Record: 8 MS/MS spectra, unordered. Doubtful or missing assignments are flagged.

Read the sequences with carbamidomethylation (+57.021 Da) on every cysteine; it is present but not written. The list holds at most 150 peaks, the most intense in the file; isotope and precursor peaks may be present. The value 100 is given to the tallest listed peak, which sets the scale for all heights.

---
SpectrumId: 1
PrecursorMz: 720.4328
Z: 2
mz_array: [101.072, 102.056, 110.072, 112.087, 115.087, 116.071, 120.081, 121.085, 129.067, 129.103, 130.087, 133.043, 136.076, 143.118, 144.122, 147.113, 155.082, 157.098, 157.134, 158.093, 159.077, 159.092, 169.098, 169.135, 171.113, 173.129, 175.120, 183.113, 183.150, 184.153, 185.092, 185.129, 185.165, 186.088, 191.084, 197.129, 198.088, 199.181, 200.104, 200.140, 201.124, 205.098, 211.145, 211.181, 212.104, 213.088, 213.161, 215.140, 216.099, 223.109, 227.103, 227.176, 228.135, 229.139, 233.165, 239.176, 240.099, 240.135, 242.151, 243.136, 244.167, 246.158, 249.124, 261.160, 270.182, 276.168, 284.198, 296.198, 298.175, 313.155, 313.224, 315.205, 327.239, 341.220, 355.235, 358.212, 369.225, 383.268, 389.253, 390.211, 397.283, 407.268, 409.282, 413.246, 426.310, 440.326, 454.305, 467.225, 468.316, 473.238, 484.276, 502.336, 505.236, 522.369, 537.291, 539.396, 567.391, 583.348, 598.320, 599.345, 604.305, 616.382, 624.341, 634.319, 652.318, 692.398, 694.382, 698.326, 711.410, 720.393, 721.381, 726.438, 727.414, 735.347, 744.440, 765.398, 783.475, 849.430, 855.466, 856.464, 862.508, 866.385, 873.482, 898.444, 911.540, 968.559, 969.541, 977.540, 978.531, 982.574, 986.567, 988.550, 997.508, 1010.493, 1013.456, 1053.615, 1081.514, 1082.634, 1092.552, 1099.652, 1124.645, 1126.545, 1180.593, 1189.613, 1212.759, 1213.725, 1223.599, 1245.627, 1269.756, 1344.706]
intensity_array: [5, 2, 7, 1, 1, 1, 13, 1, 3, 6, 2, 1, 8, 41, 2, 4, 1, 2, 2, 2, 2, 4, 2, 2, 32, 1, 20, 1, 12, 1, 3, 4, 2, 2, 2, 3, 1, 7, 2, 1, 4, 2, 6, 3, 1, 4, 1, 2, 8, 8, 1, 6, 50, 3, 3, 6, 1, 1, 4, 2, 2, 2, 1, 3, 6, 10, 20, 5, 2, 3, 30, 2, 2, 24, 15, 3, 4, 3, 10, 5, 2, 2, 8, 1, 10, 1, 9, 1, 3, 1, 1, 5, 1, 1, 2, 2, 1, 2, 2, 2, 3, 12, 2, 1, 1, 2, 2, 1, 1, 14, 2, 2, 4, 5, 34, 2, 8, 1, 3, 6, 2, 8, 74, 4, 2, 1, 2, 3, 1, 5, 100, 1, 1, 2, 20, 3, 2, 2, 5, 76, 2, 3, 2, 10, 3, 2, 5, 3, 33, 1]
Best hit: AVGLLLEQNLITR (prob. 0.99)
Fragment matches: y1 at 175.120 | y2 at 276.168 | y3 at 389.253 | y4 at 502.336 | y5 at 616.382 | y6 at 744.440 | y7 at 873.482 | y8 at 986.567 | y9 at 1099.652 | y11 at 1269.756 | b2 at 171.113 | b3 at 228.135 | b4 at 341.220 | b5 at 454.305 | b6 at 567.391 | y1-NH3 at 158.093 | y6-NH3 at 727.414 | y7-H2O at 855.466 | y7-NH3 at 856.464 | y8-H2O at 968.559 | y8-NH3 at 969.541 | y9-NH3 at 1082.634 | a2 at 143.118 | a3 at 200.140 | a4 at 313.224 | a5 at 426.310 | a6 at 539.396 | int(VG-CO) at 129.103 | int(VG) at 157.098 | int(IT-H2O) at 197.129 | int(LL-CO) at 199.181 | int(IT) at 215.140 | int(LL) at 227.176 | int(LE) at 243.136 | int(VGL) at 270.182 | int(GLL) at 284.198 | int(VGLL) at 383.268 | int(GLLL) at 397.283 | int(LLEQ) at 484.276 | imm Q at 101.072 | imm E at 102.056 | imm R-NH3 at 112.087 | a2 M+1 at 144.122 | b3 M+1 at 229.139

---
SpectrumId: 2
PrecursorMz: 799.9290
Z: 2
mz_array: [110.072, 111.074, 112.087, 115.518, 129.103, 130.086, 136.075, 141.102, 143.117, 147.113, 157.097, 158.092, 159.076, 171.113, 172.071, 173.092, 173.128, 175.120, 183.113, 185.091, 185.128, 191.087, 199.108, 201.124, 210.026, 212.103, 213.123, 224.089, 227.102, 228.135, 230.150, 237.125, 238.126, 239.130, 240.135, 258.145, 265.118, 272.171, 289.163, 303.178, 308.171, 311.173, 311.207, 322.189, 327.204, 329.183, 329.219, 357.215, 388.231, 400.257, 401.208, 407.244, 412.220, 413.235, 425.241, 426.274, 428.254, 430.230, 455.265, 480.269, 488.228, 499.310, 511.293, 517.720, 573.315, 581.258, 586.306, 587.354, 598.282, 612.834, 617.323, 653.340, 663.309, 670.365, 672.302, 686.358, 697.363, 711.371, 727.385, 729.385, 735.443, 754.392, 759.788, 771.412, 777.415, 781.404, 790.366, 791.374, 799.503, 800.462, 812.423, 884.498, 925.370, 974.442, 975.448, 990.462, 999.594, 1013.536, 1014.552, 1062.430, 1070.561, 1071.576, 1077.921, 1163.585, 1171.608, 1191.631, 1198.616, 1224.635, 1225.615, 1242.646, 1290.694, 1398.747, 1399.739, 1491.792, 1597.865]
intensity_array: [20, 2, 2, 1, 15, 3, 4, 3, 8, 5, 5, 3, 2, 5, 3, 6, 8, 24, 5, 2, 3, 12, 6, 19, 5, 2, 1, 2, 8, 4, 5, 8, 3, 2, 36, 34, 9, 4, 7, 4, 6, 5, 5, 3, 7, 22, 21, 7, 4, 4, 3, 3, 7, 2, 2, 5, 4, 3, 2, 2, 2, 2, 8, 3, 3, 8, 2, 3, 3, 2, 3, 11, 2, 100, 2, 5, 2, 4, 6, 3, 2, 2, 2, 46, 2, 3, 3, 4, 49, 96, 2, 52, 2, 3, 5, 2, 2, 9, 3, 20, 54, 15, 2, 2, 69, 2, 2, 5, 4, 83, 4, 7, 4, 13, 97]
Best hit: VTGVATGELTPGQVNR (prob. 0.99)
Fragment matches: y1 at 175.120 | y2 at 289.163 | y3 at 388.231 | y5 at 573.315 | y6 at 670.365 | y7 at 771.412 | y8 at 884.498 | y9 at 1013.536 | y10 at 1070.561 | y11 at 1171.608 | y11++ at 586.306 | y12 at 1242.646 | y14 at 1398.747 | b2 at 201.124 | b3 at 258.145 | b4 at 357.215 | b5 at 428.254 | y1-NH3 at 158.092 | y6-NH3 at 653.340 | y7-NH3 at 754.392 | y12-H2O at 1224.635 | y12-NH3 at 1225.615 | b2-H2O at 183.113 | b3-H2O at 240.135 | b6-H2O at 511.293 | a2 at 173.128 | a3 at 230.150 | a4 at 329.219 | a5 at 400.257 | int(GV-CO) at 129.103 | int(VA-CO) at 143.117 | int(GV) at 157.097 | int(TG) at 159.076 | int(VA) at 171.113 | int(AT) at 173.092 | int(TP) at 199.108 | int(QV) at 228.135 | int(TGVA) at 329.183 | int(TGEL) at 401.208 | imm R-NH3 at 112.087 | y14 M+1 at 1399.739

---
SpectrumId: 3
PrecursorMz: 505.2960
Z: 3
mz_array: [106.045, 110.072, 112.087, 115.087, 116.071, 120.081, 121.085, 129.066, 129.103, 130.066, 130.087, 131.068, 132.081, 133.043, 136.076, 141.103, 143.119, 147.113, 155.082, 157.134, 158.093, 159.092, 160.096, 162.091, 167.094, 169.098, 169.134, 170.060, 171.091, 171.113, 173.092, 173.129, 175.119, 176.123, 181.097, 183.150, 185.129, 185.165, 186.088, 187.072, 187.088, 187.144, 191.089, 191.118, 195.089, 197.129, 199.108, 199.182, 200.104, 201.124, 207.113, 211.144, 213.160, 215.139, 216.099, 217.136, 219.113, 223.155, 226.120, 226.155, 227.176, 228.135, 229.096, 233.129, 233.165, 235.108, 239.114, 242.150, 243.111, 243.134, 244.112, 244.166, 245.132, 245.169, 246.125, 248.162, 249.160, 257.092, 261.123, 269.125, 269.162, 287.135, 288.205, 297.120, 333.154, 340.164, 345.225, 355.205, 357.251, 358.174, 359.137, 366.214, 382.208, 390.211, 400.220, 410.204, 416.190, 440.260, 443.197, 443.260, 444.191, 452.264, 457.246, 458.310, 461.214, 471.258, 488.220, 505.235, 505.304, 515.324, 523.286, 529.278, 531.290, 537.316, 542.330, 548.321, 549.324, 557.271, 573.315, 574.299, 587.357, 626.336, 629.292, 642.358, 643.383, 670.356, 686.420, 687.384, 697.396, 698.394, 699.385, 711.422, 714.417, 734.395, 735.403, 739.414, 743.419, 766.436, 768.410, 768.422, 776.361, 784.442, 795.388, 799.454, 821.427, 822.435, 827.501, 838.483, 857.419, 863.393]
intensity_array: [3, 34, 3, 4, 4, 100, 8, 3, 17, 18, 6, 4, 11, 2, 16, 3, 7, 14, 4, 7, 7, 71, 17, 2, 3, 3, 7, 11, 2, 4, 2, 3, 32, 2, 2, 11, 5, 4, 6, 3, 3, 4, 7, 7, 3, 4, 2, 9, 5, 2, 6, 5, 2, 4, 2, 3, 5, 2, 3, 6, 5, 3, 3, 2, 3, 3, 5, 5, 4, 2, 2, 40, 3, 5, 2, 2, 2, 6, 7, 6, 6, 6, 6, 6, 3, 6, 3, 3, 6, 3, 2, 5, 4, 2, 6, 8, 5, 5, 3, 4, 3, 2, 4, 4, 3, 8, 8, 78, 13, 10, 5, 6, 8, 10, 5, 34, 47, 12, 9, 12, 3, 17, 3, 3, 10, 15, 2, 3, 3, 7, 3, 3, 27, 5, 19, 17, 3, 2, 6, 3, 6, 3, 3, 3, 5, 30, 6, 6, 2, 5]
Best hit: FANAGLLIAQSALPK (prob. 0.99)
Fragment matches: y1 at 147.113 | y2 at 244.166 | y3 at 357.251 | y5 at 515.324 | y6 at 643.383 | y7 at 714.417 | y8 at 827.501 | b2 at 219.113 | b3 at 333.154 | b5 at 461.214 | b6 at 574.299 | b7 at 687.384 | y1-H2O at 129.103 | y1-NH3 at 130.087 | y2-H2O at 226.155 | y5-H2O++ at 249.160 | y7-NH3 at 697.396 | b5-NH3 at 444.191 | b6-NH3 at 557.271 | b7-NH3 at 670.356 | a2 at 191.118 | int(AGL) at 242.150 | int(NAG) at 243.111 | int(AQS-H2O) at 269.125 | int(AQS) at 287.135 | int(AQSA) at 358.174 | int(IAQS) at 400.220 | imm F at 120.081 | imm F M+1 at 121.085 | y2 M+1 at 245.169

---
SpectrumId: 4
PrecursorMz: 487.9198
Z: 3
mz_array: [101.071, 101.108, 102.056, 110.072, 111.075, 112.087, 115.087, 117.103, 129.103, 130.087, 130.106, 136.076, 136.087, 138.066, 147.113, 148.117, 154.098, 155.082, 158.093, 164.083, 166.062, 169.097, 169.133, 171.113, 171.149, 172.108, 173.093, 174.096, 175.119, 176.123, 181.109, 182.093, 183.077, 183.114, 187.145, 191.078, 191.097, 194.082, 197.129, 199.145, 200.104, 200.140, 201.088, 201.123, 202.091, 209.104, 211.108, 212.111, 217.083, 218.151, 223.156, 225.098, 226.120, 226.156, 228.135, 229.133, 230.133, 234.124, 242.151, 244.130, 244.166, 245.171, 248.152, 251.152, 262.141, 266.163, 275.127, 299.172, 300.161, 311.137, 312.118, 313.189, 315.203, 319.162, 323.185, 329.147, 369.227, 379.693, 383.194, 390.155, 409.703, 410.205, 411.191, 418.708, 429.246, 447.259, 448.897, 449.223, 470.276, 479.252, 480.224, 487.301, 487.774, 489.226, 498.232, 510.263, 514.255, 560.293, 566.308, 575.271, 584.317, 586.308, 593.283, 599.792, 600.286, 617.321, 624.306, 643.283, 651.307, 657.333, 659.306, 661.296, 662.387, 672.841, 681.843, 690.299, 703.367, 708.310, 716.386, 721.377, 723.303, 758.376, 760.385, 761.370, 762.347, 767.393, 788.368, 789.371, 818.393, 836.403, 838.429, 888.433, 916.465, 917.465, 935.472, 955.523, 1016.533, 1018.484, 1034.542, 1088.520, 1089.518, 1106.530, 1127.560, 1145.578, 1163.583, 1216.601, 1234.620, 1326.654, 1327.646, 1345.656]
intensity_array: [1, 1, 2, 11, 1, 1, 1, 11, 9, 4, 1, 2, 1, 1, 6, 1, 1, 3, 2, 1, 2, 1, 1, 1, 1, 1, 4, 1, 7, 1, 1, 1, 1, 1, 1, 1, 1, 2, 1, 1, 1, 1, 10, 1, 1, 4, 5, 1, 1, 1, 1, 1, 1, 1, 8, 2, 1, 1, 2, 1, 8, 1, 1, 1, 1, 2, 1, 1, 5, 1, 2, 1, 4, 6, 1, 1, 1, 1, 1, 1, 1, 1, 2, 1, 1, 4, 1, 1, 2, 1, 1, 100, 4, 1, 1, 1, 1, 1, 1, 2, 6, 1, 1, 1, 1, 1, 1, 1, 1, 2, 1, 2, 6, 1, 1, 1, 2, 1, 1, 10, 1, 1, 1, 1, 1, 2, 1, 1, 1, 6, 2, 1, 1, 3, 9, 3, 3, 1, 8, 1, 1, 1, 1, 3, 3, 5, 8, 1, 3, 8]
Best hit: VQAEVVDHHKGDK (prob. 0.99)
Fragment matches: y1 at 147.113 | y2 at 262.141 | y3 at 319.162 | y4 at 447.259 | y5 at 584.317 | y6 at 721.377 | y7 at 836.403 | y7++ at 418.708 | y8 at 935.472 | y9 at 1034.542 | y10 at 1163.583 | y11 at 1234.620 | y12++ at 681.843 | b2 at 228.135 | b3 at 299.172 | y1-H2O at 129.103 | y1-NH3 at 130.087 | y2-H2O at 244.130 | y4-H2O at 429.246 | y5-H2O at 566.308 | y6-H2O at 703.367 | y7-H2O at 818.393 | y7-H2O++ at 409.703 | y8-H2O at 917.465 | y9-H2O at 1016.533 | y10-H2O at 1145.578 | y11-H2O at 1216.601 | y12-NH3 at 1345.656 | y12-H2O++ at 672.841 | b2-NH3 at 211.108 | b4-H2O at 410.205 | b4-NH3 at 411.191 | b5-NH3 at 510.263 | a2 at 200.140 | int(VV-CO) at 171.149 | int(QA-CO) at 172.108 | int(AE-CO) at 173.093 | int(AE-H2O) at 183.077 | int(VV) at 199.145 | int(QA) at 200.104 | int(AE) at 201.088 | int(HK) at 266.163 | int(HH) at 275.127 | int(QAE-H2O) at 311.137 | int(HKG) at 323.185 | int(QAE) at 329.147 | int(DHH) at 390.155 | imm Q at 101.071 | imm K at 101.108 | imm E at 102.056 | imm H at 110.072 | imm H M+1 at 111.075 | y1-H2O M+1 at 130.106 | y1 M+1 at 148.117 | int(AE-CO) M+1 at 174.096 | int(AE) M+1 at 202.091 | b2-NH3 M+1 at 212.111

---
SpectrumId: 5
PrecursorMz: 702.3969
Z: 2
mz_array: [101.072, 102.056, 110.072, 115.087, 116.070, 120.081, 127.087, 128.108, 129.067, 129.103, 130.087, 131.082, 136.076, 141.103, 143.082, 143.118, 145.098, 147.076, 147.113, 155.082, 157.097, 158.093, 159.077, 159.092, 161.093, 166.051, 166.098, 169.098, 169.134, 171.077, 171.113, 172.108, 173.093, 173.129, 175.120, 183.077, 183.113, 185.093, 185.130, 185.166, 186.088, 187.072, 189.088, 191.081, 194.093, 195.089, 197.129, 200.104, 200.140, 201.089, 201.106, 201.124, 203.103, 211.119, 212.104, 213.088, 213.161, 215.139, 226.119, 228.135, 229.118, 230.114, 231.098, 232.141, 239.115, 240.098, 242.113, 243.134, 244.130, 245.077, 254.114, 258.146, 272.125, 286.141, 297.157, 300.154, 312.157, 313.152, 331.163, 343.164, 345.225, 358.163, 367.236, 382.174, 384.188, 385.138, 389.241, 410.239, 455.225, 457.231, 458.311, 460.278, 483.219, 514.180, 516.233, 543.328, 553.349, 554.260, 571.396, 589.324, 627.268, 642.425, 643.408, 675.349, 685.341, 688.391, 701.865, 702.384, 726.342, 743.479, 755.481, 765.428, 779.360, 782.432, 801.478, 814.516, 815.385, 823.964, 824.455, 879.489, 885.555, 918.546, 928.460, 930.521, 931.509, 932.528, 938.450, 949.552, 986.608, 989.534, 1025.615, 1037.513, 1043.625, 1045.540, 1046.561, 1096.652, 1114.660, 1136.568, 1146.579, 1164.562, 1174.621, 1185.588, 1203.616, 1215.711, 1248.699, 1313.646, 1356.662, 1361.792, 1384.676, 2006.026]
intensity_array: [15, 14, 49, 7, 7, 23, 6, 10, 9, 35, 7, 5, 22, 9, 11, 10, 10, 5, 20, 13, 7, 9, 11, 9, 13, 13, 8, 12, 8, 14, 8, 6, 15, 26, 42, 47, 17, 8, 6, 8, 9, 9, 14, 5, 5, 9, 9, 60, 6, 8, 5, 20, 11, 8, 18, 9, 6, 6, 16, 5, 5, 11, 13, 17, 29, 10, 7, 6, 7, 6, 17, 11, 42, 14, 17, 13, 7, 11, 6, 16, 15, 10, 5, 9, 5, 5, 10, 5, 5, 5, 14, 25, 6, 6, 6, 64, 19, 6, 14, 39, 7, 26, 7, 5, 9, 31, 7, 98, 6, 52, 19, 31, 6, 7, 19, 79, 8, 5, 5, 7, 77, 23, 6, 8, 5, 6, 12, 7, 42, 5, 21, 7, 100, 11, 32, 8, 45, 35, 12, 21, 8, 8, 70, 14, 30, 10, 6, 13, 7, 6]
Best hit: TSTAGTAATALLLGR (prob. 0.99)
Fragment matches: y1 at 175.120 | y2 at 232.141 | y3 at 345.225 | y4 at 458.311 | y5 at 571.396 | y7 at 743.479 | y8 at 814.516 | y9 at 885.555 | y10 at 986.608 | y11 at 1043.625 | y12 at 1114.660 | y13 at 1215.711 | b2 at 189.088 | y1-NH3 at 158.093 | y11-H2O at 1025.615 | y12-H2O at 1096.652 | b2-H2O at 171.077 | b3-H2O at 272.125 | b4-H2O at 343.164 | b10-H2O at 815.385 | a2 at 161.093 | int(TAG-H2O) at 212.104 | int(TAA-H2O) at 226.119 | int(TAG) at 230.114 | int(TAA) at 244.130 | int(TAGT) at 331.163

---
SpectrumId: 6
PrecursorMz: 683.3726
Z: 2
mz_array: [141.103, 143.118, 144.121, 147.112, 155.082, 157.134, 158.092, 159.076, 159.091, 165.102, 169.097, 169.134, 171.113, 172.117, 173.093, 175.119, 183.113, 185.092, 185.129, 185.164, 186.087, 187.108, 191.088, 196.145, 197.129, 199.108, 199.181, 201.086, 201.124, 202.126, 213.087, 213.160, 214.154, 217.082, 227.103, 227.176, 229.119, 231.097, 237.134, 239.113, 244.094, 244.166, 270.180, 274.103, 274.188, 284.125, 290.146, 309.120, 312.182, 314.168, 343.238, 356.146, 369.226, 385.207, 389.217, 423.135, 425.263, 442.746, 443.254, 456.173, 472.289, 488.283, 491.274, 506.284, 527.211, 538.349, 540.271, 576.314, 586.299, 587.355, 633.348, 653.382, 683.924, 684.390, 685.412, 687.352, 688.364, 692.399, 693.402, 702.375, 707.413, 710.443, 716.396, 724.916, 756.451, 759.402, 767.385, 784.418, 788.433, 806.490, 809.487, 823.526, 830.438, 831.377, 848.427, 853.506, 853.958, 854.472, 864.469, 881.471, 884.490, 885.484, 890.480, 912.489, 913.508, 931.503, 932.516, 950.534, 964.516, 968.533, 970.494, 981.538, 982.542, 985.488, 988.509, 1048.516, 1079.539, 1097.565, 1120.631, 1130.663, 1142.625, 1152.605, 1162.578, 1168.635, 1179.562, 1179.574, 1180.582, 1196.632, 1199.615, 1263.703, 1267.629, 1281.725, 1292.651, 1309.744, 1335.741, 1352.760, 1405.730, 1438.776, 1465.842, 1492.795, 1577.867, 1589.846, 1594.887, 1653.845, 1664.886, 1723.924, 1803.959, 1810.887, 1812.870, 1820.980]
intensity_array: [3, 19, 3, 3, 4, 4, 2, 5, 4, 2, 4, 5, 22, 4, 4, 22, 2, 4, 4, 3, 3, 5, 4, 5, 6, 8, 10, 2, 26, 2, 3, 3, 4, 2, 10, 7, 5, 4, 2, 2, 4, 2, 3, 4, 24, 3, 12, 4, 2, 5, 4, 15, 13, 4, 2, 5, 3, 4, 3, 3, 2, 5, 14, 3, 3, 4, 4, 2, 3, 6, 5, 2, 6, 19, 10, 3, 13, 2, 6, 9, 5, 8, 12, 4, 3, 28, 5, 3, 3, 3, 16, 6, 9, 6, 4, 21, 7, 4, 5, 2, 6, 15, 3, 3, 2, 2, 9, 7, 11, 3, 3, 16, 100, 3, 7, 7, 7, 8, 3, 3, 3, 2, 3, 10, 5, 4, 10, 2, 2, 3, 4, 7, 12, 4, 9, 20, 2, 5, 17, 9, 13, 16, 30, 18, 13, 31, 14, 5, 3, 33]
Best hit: AVVDPPVGLLDDR (prob. 0.99)
Fragment matches: y1 at 175.119 | y2 at 290.146 | y6 at 688.364 | y8 at 884.490 | y8++ at 442.746 | y9 at 981.538 | y9++ at 491.274 | b2 at 171.113 | b3 at 270.180 | b4 at 385.207 | y1-NH3 at 158.092 | y9-NH3 at 964.516 | y10-NH3 at 1079.539 | y10-NH3++ at 540.271 | a2 at 143.118 | a2 M+1 at 144.121 | b2 M+1 at 172.117

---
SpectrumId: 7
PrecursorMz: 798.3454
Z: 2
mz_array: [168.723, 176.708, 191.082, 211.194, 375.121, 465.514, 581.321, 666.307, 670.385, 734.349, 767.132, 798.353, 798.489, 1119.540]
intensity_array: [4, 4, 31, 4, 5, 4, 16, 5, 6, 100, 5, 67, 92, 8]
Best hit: MDTEGTQHDAPHTR (prob. 0.60)
Fragment matches: y5 at 581.321 | y10 at 1119.540 | y12-H2O++ at 666.307

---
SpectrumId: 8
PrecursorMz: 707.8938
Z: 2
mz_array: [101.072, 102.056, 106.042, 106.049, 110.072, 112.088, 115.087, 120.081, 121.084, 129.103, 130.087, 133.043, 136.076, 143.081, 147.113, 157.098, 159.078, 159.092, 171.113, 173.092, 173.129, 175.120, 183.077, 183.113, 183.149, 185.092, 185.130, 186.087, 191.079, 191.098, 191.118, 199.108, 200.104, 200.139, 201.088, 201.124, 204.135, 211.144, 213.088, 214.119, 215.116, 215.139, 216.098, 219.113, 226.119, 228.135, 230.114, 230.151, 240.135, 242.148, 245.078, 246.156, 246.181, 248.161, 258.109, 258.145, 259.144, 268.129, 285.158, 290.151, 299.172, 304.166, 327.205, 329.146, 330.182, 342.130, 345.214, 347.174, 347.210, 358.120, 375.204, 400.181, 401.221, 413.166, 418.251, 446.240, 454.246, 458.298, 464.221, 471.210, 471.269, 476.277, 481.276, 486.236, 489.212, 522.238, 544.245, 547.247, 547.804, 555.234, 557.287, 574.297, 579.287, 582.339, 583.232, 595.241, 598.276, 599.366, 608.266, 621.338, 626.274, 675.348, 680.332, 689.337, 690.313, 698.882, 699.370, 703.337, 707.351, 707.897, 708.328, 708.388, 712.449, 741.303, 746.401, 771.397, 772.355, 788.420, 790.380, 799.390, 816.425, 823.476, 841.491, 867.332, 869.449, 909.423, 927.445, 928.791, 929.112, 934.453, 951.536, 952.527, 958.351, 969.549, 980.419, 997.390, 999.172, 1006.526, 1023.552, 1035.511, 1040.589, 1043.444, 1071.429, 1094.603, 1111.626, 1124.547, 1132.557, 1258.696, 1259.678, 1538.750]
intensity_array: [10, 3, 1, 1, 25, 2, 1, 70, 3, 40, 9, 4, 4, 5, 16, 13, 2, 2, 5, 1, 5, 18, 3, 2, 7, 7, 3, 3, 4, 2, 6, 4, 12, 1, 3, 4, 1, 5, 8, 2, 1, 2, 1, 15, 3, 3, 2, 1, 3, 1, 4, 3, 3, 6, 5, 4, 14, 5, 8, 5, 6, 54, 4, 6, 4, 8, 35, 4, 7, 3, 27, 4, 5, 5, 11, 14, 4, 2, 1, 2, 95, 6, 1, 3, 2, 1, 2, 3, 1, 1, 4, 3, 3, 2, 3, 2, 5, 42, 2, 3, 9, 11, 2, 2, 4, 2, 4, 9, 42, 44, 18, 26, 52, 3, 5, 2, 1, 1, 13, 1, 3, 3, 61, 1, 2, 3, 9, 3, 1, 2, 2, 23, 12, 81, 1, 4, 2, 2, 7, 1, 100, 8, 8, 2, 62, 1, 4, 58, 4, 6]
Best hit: GVFAAQEIKPQAR (prob. 0.99)
Fragment matches: y1 at 175.120 | y2 at 246.156 | y4 at 471.269 | y5 at 599.366 | y6 at 712.449 | y7 at 841.491 | y8 at 969.549 | y9 at 1040.589 | y10 at 1111.626 | y11 at 1258.696 | b2 at 157.098 | b3 at 304.166 | b4 at 375.204 | b5 at 446.240 | b6 at 574.297 | b7 at 703.337 | b8 at 816.425 | y4-NH3 at 454.246 | y5-NH3 at 582.339 | y7-H2O at 823.476 | y8-H2O at 951.536 | y8-NH3 at 952.527 | y8-H2O++ at 476.277 | y10-NH3 at 1094.603 | y10-NH3++ at 547.804 | y11-NH3++ at 621.338 | a2 at 129.103 | a4 at 347.210 | a7 at 675.348 | parent++ at 707.897 | int(AA-CO) at 115.087 | int(AA) at 143.081 | int(FA-CO) at 191.118 | int(AQ) at 200.104 | int(FA) at 219.113 | int(PQ) at 226.119 | int(QE-CO) at 230.114 | int(QE) at 258.109 | int(FAA) at 290.151 | int(AQE) at 329.146 | int(AAQE) at 400.181 | imm Q at 101.072 | imm E at 102.056 | imm R-NH3 at 112.088 | imm F at 120.081 | imm F M+1 at 121.084

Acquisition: Species of origin: Streptomyces rimosus subsp. rimosus. Protease used: trypsin. Measured on Q Exactive HF. Where isotope peaks gave a fragment's charge, it was converted to its singly charged m/z.